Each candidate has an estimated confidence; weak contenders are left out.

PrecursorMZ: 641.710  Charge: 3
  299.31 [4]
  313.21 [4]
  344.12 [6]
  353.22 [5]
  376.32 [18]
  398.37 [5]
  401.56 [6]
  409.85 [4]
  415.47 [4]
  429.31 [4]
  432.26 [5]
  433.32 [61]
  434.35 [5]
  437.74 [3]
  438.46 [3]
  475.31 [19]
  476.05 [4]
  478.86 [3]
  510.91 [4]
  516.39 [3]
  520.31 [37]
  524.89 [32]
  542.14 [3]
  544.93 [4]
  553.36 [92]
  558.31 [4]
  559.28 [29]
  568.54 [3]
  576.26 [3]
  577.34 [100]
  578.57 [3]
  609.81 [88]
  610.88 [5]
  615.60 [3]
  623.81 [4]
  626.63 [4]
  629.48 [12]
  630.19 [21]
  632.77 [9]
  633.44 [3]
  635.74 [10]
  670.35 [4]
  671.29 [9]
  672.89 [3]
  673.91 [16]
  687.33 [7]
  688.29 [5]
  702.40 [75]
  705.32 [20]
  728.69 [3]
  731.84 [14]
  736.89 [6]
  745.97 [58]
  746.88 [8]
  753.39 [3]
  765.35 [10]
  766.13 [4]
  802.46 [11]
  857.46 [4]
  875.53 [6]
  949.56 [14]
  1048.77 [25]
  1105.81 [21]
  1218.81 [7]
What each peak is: 353.22 is y5^2; 376.32 is y1; 409.85 is y6^2; 429.31 is y7-H2O^2; 433.32 is y2; 434.35 is y2 iso1; 438.46 is y7^2; 475.31 is b6^2; 520.31 is y3; 524.89 is b7^2; 553.36 is b8^2; 558.31 is b3; 559.28 is y4-H2O; 577.34 is y4; 609.81 is b9^2; 635.74 is prec-H2O^3; 673.91 is b10^2; 687.33 is y5-H2O; 702.40 is b11^2; 705.32 is y5; 736.89 is b12-H2O^2; 745.97 is b12^2; 765.35 is b13-H2O^2; 802.46 is b5; 875.53 is y7; 949.56 is b6; 1218.81 is b9
Best match: [TMT6plex]-TNIIMFVGLQGSGK[TMT6plex] (high)
Modified residues: a TMT 6/10/11-plex tag on the N-terminus and a TMT 6/10/11-plex tag on K14
Calculated monoisotopic mass: 1922.1065 Da
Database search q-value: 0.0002
Measured neutral mass: 1922.108 Da
Order taken from the database: T1-I3, I4-M5

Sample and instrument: Organism(s): Paratrimastix pyriformis. The study maps the subcellular proteome of the free-living anaerobic flagellate Paratrimastix pyriformis, which has reduced mitochondria, using LOPIT. Differential centrifugation fractions were TMT-labelled, pooled into one multiplex and split into high-pH reversed-phase fractions, to assign proteins to organelles including those of one-carbon folate metabolism. Experimental condition: material: cells; tmt channels: differential centrifugation subcellular fractions (LOPIT). Enzyme used for proteolysis: trypsin. How were the spectra acquired? On Orbitrap Fusion, using CID. Fragment tolerance: 0.5 m/z.